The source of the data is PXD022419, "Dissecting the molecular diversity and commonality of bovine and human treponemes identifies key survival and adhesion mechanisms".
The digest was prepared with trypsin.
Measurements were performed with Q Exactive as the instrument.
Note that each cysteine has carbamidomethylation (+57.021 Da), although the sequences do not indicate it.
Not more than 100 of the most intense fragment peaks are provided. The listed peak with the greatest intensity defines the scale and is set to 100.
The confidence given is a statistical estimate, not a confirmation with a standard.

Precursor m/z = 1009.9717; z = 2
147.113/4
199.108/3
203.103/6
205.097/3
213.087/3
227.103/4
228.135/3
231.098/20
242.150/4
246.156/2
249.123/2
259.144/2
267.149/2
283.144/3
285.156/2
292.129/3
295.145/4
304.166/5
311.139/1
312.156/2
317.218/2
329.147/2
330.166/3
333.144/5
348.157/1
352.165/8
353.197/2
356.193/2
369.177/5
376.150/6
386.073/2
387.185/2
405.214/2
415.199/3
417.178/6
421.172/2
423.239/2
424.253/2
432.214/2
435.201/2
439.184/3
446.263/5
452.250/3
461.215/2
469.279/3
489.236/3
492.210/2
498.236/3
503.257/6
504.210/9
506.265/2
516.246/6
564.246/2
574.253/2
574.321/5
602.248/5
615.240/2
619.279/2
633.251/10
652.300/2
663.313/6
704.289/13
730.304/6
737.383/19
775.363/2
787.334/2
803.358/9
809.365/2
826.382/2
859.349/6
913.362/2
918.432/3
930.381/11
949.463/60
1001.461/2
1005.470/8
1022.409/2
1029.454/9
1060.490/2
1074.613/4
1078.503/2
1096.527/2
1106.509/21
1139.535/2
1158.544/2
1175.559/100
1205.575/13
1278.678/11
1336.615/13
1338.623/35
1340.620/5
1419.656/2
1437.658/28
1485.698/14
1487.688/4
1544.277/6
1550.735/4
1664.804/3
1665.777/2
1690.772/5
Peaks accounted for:
mz,ion
147.113,y1
199.108,PE-CO internal
203.103,a2
205.097,GF internal
213.087,b2-H2O
227.103,PE internal
231.098,b2
267.149,FF-CO internal
283.144,FY-CO internal
292.129,YQ internal
295.145,FF internal
304.166,VGF internal
311.139,FY internal
312.156,b3-H2O
317.218,y3
329.147,QEA internal
330.166,b3
352.165,GFF internal
369.177,b4-H2O
376.150,PDY internal
387.185,b4
421.172,YQE internal
439.184,PEPD internal
446.263,y4
492.210,YQEA internal
504.210,PDYQ internal
516.246,b5-H2O
574.321,y5
602.248,PEPDY internal
633.251,PDYQE internal
663.313,b6-H2O
704.289,PDYQEA internal
730.304,PEPDYQ internal
737.383,y6
826.382,b7-H2O
949.463,y8
1001.461,p-NH3²⁺
1060.490,y9-H2O
1078.503,y9
1175.559,y10
1338.623,y11
1485.698,y12
Candidate: TEVGFFYPEPDYQEAVK (firm)
Modified residues: none
Calculated mass: 2017.9309 Da
Precursor mass error: -1.0 ppm
From protein: Alpha/beta fold hydrolase (FUT82_12860, A0A0B7GWZ7)
Residues: 147-163
Measured neutral mass: 2017.929 Da
Order not fixed by the main ion series: T1-E2, P10-D11, A15-V16
Probably mixed in: IAGLNITMVTSAQTDQEAR/2 at m/z 1010.01, with b3 242.150, y2 246.156, b5 469.279, y4 503.257, y8 918.432, y10 1106.509, y11 1205.575, y12 1336.615, y13 1437.658